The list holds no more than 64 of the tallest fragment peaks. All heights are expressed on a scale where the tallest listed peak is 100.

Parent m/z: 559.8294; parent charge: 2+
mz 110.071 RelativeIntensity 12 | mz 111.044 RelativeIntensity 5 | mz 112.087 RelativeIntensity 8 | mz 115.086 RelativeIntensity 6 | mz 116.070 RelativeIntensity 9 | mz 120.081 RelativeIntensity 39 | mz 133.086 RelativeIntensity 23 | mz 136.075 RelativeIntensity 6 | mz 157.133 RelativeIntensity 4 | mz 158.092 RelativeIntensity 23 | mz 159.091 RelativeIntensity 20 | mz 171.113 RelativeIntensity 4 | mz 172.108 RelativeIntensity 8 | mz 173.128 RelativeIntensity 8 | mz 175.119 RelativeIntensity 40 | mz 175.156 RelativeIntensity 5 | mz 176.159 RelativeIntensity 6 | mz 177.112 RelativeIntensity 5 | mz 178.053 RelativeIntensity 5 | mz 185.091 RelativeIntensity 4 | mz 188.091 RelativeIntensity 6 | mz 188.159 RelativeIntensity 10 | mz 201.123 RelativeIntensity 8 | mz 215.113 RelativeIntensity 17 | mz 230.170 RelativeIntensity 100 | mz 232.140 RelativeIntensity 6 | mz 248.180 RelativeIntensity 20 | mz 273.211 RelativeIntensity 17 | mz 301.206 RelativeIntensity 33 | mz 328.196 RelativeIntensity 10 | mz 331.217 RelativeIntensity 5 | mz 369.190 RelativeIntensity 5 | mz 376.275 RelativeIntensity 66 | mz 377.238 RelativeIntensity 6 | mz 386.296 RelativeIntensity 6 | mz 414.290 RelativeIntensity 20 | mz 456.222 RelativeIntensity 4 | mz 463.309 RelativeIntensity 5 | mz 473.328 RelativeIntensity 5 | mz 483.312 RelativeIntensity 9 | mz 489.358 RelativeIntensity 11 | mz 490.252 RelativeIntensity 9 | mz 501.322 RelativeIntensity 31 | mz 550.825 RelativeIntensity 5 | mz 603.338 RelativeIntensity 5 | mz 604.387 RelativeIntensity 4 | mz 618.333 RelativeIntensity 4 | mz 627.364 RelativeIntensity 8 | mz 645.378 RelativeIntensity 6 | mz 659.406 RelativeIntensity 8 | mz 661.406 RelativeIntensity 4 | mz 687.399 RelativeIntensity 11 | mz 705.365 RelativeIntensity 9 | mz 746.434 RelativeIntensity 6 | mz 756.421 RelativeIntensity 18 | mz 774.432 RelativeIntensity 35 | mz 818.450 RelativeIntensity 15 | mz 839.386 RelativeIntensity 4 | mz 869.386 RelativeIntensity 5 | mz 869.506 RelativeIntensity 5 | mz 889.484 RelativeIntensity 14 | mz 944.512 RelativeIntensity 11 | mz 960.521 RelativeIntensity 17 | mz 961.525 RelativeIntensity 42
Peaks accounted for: y1 = 175.119; y2 = 232.140; y5 = 618.333; y6 = 705.365; y7 = 818.450; b1 = 301.206; b2 = 414.290; b3 = 501.322; b4 = 687.399; b5 = 774.432; y1-NH3 = 158.092; y2-NH3 = 215.113; y3-NH3 = 328.196; b3-H2O = 483.312; b5-H2O = 756.421; b6-H2O = 869.506; a1 = 273.211; a2 = 386.296; a3 = 473.328; a4 = 659.406; a5 = 746.434; p-H2O++ = 550.825; immonium R-NH3 = 112.087; immonium W = 159.091; cleaved tag = 230.170
Proposed peptide: (+229.16)-ALSWSLGR [0.99]
Precursor mass error: -0.4 ppm; Share of listed intensity explained: 52%; Bonds covered: 7 of 7; Observed mass: 1117.644 Da; Order not fixed by the main ion series: none

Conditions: Cleavage enzyme: trypsin.